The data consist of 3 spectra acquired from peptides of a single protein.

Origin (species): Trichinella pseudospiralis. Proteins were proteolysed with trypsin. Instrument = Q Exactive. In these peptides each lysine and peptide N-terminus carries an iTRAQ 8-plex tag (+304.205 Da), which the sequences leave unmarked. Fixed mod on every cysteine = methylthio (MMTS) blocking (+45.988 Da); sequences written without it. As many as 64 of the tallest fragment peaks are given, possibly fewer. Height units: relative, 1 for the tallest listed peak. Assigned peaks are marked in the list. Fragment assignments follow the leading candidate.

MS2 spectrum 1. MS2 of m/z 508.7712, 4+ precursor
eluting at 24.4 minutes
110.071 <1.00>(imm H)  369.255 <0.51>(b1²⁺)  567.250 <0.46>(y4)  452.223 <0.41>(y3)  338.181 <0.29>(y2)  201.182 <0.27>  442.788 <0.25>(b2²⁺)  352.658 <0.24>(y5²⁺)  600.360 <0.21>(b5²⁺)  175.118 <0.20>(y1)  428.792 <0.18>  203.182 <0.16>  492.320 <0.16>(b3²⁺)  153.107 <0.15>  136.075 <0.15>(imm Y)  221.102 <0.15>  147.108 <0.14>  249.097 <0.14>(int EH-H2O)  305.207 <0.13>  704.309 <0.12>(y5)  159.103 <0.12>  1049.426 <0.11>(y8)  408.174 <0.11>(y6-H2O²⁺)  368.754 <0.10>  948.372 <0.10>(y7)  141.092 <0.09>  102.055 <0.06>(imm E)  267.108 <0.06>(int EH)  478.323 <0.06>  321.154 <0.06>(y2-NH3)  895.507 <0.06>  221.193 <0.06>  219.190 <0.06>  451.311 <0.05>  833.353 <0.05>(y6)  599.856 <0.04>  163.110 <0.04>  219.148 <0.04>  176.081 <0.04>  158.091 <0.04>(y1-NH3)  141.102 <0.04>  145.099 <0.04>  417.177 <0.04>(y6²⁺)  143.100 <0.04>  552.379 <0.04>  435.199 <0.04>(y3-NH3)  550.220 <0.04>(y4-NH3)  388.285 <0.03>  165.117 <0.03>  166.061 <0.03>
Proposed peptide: KFVTDEHN[Deamidated]NYR
Confidence: confident

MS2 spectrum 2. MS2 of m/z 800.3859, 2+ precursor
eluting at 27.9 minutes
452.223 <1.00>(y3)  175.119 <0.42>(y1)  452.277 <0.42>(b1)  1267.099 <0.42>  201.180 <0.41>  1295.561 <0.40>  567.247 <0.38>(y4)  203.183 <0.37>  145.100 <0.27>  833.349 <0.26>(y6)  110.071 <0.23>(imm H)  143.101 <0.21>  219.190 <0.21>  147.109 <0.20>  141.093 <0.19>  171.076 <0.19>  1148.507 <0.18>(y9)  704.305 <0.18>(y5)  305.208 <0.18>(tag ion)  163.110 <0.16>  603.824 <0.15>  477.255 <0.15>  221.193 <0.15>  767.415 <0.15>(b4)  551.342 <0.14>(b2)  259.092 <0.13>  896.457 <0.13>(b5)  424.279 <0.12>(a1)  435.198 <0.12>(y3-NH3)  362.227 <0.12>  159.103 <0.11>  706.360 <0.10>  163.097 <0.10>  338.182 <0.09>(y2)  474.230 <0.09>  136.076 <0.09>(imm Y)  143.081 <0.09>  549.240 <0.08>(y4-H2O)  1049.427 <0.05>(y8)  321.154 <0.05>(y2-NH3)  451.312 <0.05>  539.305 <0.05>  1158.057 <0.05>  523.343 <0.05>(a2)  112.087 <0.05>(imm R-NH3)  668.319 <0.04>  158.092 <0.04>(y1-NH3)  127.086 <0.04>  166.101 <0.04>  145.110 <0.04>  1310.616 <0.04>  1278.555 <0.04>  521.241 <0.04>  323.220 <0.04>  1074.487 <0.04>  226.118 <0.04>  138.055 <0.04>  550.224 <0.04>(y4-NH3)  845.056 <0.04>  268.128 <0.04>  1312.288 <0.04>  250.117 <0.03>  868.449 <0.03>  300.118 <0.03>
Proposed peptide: FVTDEHN[Deamidated]NYR
Confidence: confident

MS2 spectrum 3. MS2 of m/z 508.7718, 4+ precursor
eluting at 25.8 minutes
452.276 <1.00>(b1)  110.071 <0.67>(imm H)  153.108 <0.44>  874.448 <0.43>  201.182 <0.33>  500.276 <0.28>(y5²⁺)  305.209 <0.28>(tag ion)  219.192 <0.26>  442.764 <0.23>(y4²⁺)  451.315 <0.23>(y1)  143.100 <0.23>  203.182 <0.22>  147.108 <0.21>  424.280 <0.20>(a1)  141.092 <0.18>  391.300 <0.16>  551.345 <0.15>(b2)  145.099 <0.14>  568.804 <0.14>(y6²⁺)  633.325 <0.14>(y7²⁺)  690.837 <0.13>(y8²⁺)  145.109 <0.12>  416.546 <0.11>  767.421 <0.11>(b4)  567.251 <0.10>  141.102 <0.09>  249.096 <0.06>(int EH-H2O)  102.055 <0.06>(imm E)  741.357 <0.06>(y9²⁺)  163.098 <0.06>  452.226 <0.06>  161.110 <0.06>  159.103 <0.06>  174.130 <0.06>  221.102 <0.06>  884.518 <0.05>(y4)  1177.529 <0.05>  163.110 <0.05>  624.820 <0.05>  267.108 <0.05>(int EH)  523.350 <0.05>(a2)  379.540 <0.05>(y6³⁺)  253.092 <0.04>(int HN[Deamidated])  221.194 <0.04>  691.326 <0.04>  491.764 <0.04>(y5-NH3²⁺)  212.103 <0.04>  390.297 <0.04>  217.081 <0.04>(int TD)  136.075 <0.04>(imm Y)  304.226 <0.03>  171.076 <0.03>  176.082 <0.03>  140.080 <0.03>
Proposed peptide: FVTDEHN[Deamidated]NYRK
Confidence: confident

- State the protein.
  GLIPR1-like protein 1 (GLIPR1L1, A0A0V1ECP8).

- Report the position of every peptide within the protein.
  KFVTDEHNNYR (190-200), FVTDEHNNYR (191-200), FVTDEHNNYRK (191-201).

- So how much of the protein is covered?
  Residue count: 12 covered of 448 total (3%).